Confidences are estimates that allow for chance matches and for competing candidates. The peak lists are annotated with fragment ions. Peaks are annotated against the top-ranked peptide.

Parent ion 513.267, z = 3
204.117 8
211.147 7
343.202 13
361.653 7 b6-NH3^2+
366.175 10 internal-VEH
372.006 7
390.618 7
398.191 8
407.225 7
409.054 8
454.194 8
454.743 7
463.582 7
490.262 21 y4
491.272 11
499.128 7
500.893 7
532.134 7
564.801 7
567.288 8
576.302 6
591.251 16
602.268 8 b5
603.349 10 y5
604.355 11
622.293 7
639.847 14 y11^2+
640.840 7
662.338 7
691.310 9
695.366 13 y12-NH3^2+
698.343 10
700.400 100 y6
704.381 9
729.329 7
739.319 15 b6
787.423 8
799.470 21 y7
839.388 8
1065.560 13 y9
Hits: {"MQNVEHVPLSLDR": "confident, 99%"}
Calculated monoisotopic mass: 1536.7719 Da | Intensity explained: 49% | Cleavages seen: 7 of 12 | Source protein: Proteasome subunit beta type-1 (PSMB1, P20618) | Taxon: Homo sapiens

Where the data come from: The biological material was derived from Homo sapiens. Recorded for this sample: material: cerebral cortex; clinical group: chronic traumatic encephalopathy; extract: sarkosyl-insoluble fraction. Digestion enzyme: trypsin. Mass spectrometer: timsTOF Pro.